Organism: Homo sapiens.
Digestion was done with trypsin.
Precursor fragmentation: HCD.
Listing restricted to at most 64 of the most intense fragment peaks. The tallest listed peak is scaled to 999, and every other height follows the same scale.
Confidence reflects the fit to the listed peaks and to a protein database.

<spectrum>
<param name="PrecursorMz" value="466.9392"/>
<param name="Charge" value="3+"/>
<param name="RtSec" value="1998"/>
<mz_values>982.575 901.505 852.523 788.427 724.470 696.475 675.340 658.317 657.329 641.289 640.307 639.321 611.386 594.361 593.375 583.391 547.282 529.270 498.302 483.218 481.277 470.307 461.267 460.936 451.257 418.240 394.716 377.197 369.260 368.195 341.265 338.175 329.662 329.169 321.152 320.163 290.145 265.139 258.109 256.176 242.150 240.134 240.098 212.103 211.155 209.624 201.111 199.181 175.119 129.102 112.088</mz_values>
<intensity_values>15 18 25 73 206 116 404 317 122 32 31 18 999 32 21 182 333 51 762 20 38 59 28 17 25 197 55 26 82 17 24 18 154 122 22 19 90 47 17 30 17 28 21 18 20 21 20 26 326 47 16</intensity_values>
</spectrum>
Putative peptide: RVLELIQEKDR (prob. 99%)
Chemical formula: C60H107N19O19
Matched intensity: 94%
Bond coverage: 9 of 10
Observed mass: 1397.796 Da
Residues whose order the peaks leave open: R1-V2
Annotated peaks: 112.088 (Imm-R-NH3), 175.119 (y1), 201.111 (y3-NH3++), 209.624 (y3++), 240.098 (int QE-H2O), 242.150 (int IQ), 256.176 (b2), 258.109 (int QE), 265.139 (y4-H2O++), 290.145 (y2), 329.169 (y5-H2O++), 329.662 (y5-NH3++), 338.175 (y5++), 341.265 (a3), 369.260 (b3), 394.716 (y6++), 418.240 (y3), 451.257 (y7++), 460.936 (parent-H2O+++), 461.267 (parent-NH3+++), 470.307 (a4), 481.277 (b4-NH3), 498.302 (b4), 529.270 (y4-H2O), 547.282 (y4), 583.391 (a5), 593.375 (b5-H2O), 594.361 (b5-NH3), 611.386 (b5), 657.329 (y5-H2O), 658.317 (y5-NH3), 675.340 (y5), 696.475 (a6), 724.470 (b6), 788.427 (y6), 852.523 (b7), 901.505 (y7)